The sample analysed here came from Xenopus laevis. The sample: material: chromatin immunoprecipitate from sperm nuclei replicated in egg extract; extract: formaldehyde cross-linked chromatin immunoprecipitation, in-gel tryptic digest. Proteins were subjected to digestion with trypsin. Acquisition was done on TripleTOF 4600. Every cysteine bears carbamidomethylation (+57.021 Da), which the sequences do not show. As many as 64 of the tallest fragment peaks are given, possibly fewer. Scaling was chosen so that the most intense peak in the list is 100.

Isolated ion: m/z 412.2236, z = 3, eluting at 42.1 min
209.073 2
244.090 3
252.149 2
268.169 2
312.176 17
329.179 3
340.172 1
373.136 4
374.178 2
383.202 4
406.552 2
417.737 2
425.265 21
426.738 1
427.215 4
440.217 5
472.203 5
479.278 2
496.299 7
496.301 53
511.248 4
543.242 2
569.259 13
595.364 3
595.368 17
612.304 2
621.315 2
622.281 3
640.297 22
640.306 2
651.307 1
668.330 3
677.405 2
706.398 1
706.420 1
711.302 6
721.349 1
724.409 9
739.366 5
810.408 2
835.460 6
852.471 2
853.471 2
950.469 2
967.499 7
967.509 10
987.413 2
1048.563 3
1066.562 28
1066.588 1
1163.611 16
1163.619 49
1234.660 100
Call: APVDQEVAIHR (99%)
Theoretical neutral mass: 1233.6466 Da
Precursor error: +1.9 ppm
Intensity explained: 72%
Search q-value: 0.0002
Precursor neutral mass: 1233.649 Da
Residues the ladder does not order: H10-R11
Assigned peaks: b_3 (268.17); y_2 (312.18); internal-DQE (373.14); prec-NH3 3+ (406.55); y_7-H2O 2+ (417.74); y_3 (425.27); y_7 2+ (426.74); internal-PVDQ (440.22); internal-VDQE (472.20); y_4-NH3 (479.28); y_4 (496.30); b_5 (511.25); internal-PVDQE (569.26); y_5 (595.37); a_6 (612.30); b_6-H2O (622.28); b_6 (640.30); internal-PVDQEV (668.33); y_6-H2O (706.40); b_7-H2O (721.35); y_6 (724.41); b_7 (739.37); b_8 (810.41); y_7 (852.47); y_8-NH3 (950.47); y_8 (967.50); y_9-H2O (1048.56); y_9 (1066.56); y_10 (1163.62); prec (1234.66)